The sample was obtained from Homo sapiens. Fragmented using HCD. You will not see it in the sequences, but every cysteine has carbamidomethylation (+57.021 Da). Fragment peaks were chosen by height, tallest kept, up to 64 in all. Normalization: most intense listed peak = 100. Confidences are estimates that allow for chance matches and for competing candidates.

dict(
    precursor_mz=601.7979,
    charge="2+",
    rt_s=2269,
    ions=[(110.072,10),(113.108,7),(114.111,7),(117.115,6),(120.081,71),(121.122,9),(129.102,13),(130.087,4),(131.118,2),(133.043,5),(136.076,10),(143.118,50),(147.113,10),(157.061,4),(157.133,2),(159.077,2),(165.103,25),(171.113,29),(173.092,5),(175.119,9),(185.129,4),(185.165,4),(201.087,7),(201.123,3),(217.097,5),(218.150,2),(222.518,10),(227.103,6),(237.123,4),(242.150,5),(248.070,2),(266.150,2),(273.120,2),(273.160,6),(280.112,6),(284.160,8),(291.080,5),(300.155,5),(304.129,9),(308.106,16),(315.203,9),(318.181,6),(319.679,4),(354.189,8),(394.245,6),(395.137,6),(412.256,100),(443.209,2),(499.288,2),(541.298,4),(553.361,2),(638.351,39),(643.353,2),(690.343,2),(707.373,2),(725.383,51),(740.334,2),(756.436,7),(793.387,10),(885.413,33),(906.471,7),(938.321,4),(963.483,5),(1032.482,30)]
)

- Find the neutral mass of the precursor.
  It comes to 1201.581 Da, via (m/z − 1.00728) × 2.

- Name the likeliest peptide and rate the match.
  AVFCSPEPPAK
Match probability: 0.99

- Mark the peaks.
  147.113 = y1, 218.150 = y2, 315.203 = y3, 412.256 = y4, 541.298 = y5, 638.351 = y6, 319.679 = y6^2, 725.383 = y7, 885.413 = y8, 443.209 = y8^2, 1032.482 = y9, 171.113 = b2, 318.181 = b3, 129.102 = y1-H2O, 130.087 = y1-NH3, 201.123 = y2-NH3, 394.245 = y4-H2O, 707.373 = y7-H2O, 354.189 = y7-H2O^2, 143.118 = a2, 227.103 = internal PE, 248.070 = internal CS, 266.150 = internal PPA, 280.112 = internal FC-CO, 308.106 = internal FC, 395.137 = internal FCS, 120.081 = immonium F, 133.043 = immonium C(cam)

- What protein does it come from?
  Talin-1 (TLN1, Q9Y490), residues 2158 to 2168.

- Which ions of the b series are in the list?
  b2 and b3.

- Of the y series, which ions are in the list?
  y1, y2, y3, y4, y5, y6, y7, y8 and y9.

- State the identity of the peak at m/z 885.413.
  The ion y8 gives the peak at m/z 885.413; it corresponds to the last 8 residues (CSPEPPAK), charge 1+.